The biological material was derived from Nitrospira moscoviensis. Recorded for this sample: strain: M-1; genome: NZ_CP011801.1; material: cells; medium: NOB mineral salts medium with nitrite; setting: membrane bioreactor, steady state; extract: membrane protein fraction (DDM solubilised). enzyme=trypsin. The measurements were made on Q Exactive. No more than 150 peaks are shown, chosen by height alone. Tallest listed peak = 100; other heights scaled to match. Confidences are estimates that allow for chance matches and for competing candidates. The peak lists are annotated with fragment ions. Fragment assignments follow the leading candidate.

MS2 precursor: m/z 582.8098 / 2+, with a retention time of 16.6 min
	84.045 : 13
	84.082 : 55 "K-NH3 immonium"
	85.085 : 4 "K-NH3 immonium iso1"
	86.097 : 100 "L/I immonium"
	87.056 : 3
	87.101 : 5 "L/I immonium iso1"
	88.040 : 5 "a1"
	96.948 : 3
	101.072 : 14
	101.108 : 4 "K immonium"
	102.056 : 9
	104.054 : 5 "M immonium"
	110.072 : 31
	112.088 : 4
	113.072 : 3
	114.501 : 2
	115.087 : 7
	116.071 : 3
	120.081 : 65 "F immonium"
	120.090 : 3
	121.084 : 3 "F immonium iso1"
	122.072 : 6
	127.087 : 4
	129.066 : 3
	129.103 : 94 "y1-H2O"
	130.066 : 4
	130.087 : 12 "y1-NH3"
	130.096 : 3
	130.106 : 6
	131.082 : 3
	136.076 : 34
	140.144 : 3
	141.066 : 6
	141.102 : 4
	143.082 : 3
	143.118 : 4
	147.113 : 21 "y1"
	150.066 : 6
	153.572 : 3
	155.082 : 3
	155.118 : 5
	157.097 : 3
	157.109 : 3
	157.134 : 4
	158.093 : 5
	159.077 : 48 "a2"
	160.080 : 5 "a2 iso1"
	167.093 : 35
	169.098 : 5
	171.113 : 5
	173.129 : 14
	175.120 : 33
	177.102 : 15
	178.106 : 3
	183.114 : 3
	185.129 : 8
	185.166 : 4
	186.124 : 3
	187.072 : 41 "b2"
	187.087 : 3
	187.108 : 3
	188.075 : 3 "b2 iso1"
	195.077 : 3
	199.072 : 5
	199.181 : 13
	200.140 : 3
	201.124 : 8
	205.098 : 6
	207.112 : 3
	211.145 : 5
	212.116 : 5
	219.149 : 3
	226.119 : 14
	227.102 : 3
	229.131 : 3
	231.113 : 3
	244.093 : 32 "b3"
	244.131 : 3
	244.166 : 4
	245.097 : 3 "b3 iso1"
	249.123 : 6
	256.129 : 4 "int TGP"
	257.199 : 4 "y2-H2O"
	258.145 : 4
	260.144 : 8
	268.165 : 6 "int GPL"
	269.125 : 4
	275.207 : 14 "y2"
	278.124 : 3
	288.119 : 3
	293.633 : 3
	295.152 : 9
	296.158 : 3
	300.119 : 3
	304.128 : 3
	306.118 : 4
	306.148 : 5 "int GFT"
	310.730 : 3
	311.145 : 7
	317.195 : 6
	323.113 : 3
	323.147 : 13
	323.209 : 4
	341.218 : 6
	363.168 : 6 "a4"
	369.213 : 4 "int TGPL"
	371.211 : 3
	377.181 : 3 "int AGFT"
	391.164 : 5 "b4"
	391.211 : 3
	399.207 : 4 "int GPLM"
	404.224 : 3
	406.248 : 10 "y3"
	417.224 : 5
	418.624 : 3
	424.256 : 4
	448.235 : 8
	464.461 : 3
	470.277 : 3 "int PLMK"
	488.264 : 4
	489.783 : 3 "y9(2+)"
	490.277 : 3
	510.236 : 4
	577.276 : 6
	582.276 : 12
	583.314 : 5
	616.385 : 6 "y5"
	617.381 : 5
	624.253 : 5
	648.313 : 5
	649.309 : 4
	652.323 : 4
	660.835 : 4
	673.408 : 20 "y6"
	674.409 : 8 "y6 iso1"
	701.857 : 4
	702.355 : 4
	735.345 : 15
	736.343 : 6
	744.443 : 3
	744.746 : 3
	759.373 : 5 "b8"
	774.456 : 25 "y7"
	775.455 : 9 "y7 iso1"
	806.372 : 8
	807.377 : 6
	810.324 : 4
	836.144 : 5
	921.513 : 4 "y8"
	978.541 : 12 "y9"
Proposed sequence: DAGFTGPLMKK
Probability: 99%
Formula: C52H85N13O15S | Precursor error: +3.6 ppm | Protein match: ATP-citrate lyase, beta subunit (aclB, A0A0K2G827) | Position in protein: 157-167 | Observed mass: 1163.605 Da | Residues whose order the peaks leave open: D1-A2, P7-L8